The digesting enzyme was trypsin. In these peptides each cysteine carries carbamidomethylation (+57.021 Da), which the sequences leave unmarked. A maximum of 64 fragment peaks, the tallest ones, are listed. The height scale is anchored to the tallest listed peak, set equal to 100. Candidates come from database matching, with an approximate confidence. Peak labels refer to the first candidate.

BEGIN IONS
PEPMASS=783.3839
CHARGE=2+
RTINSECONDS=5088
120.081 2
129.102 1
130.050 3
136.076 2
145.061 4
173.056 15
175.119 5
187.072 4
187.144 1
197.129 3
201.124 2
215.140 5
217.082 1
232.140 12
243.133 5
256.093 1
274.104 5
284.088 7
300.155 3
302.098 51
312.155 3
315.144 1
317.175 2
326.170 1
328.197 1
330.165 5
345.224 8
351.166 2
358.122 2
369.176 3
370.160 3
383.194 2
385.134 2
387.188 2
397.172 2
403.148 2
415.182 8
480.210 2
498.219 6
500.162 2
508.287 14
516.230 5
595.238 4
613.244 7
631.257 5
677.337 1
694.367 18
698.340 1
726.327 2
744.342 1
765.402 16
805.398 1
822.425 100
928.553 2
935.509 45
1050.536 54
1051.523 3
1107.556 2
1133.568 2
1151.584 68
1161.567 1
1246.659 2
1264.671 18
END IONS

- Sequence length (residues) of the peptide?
  Residues: 14.

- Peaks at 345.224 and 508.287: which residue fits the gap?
  A difference of 163.063 is observed; it matches tyrosine (Y), residue mass 163.063.

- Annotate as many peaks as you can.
  175.12: y1+ +R; 232.14: y2+ +G; 345.22: y3+ +L; 508.29: y4+ +Y; 694.37: y5+ +W; 765.40: y6+ +A; 822.43: y7+ +G; 935.51: y8+ +I; 1050.54: y9+ +D; 1151.58: y10+ +T; 1264.67: y11+ +L; 173.06: b2+ +DG; 302.10: b3+ +E; 415.18: b4+ +L; 516.23: b5+ +T; 631.26: b6+ +D; 744.34: b7+ +I; 328.20: y3-NH3+; 677.34: y5-NH3+; 805.40: y7-NH3+; 1133.57: y10-H2O+; 1246.66: y11-H2O+; 284.09: b3-H2O+; 397.17: b4-H2O+; 498.22: b5-H2O+; 613.24: b6-H2O+; 726.33: b7-H2O+; 145.06: a2+; 274.10: a3+; 387.19: a4+; 187.07: int. GE; 187.14: int. LT-CO; 197.13: int. LT-H2O; 215.14: int. LT; 217.08: int. TD; 243.13: int. EL; 300.16: int. GEL; 312.16: int. LTD-H2O; 315.14: int. GAW; 330.17: int. LTD; 136.08: immonium Y

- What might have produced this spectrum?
  DGELTDIGAWYLGR
Probability correct: 99%

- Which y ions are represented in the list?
  y1, y2, y3, y4, y5, y6, y7, y8, y9, y10 and y11.

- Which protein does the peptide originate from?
  Asl1-like glycosyl hydrolase catalytic domain-containing protein (SMACR_07269, A0A8S8ZTB0), residues 274 to 287.

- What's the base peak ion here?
  At m/z 822.425: y7+, corresponding to the last 7 residues (GAWYLGR), charge 1+.

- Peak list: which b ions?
  b2, b3, b4, b5, b6 and b7.